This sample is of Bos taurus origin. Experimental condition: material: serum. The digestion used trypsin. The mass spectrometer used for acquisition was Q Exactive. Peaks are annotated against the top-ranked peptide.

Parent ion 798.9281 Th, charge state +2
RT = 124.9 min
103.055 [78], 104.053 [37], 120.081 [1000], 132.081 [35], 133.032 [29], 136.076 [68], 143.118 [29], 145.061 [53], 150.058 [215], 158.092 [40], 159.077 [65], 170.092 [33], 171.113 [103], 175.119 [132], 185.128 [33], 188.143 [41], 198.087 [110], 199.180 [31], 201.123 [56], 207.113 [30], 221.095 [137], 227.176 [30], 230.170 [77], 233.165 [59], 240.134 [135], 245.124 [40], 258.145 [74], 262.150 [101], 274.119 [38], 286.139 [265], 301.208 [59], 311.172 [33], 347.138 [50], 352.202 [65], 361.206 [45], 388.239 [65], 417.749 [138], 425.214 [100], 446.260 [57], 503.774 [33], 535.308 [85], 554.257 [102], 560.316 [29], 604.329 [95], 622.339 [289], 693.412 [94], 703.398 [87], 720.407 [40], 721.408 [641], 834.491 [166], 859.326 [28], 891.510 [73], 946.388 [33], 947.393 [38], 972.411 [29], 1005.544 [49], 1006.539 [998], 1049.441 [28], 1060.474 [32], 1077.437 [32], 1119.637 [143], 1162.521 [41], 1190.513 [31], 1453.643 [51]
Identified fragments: y1 +M = 150.058, y2 +A = 221.095, b1 +[+229.1629]-A = 301.208, b2 +S = 388.239, b3 +F = 535.308, b4 +S = 622.339, b5 +V = 721.408, b6 +L = 834.491, b7 +G = 891.510, b8 +D = 1006.539, y4-H2O = 347.138, b4-H2O = 604.329, b5-H2O = 703.398, a5 = 693.412, internal-LG-CO = 143.118, internal-GS = 145.061, internal-SA = 159.077, internal-LG = 171.113, internal-IL-CO = 199.180, internal-IL = 227.176, internal-LGS-H2O = 240.134, internal-LGS = 258.145, internal-LGD = 286.139, M immonium = 104.053, F immonium = 120.081, tag ion = 230.170
Top candidate: [+229.1629]-ASFSVLGDILGSAM
Confidence: 0.99
Could also be: none
Modified residues: a TMT 6/10/11-plex tag on the N-terminus; Theoretical neutral mass: 1595.8432 Da; Precursor mass error: -1.0 ppm; Matched intensity: 70%; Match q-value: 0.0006; Species: Bos taurus; Neutral mass: 1595.842 Da